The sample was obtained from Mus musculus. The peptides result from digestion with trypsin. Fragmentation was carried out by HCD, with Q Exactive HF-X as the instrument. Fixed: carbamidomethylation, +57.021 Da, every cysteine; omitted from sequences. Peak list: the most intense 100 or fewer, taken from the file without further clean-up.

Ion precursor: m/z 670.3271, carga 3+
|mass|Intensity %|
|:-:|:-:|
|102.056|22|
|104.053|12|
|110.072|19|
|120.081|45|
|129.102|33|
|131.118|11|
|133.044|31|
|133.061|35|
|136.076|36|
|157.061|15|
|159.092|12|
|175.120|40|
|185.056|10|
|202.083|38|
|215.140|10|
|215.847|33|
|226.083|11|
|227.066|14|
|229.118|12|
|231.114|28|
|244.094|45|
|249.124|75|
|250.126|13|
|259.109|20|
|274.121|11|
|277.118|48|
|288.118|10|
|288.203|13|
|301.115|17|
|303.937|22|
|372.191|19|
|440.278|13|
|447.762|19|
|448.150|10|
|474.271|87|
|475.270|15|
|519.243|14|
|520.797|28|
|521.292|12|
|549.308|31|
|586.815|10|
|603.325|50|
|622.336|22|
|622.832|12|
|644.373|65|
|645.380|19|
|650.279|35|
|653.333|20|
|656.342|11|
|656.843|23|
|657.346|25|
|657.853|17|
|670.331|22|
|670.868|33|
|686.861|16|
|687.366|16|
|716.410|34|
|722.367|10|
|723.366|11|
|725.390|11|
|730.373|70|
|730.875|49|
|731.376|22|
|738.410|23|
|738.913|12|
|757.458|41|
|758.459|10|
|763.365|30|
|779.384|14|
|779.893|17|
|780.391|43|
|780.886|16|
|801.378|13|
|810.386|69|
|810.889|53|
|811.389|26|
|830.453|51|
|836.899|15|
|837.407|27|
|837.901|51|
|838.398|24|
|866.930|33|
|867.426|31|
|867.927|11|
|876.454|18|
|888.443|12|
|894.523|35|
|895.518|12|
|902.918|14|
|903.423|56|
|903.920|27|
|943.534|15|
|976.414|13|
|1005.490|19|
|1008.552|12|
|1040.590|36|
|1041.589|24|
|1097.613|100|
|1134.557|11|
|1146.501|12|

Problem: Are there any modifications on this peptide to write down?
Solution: Modifications to report: none.

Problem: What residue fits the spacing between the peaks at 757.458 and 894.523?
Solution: Measured gap 137.065 versus residue mass 137.059: a match to histidine (H).

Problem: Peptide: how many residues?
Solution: It has 17 residues.

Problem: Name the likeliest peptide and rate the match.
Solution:
- EFLCSEAMFHLGIPTTR: 99%

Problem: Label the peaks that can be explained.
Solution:
102.056,a1
104.053,imm. M
110.072,imm. H
120.081,imm. F
133.044,imm. C(cam)
175.120,y1
249.124,a2
250.126,a2+i
259.109,b2-H2O
277.118,b2
288.118,int SEA
372.191,b3-H2O
447.762,y8^2
448.150,int CSEA
474.271,y4
521.292,y9^2
586.815,y10^2
622.336,y11^2
622.832,y11^2+i
644.373,y6
645.380,y6+i
670.331,prec^3
686.861,y12^2
687.366,y12^2+i
730.373,y13^2
730.875,y13^2+i
731.376,y13^2+2i
757.458,y7
758.459,y7+i
801.378,y14-H2O^2
810.386,y14^2
810.889,y14^2+i
811.389,y14^2+2i
866.930,y15^2
867.426,y15^2+i
867.927,y15^2+2i
894.523,y8
Further peaks fit a co-eluting peptide: EKVGEVTYVELLMDAEGK/3 at m/z 670.68, with y5 519.243, y6 650.279, y7 763.365, y8 876.454, y9 1005.490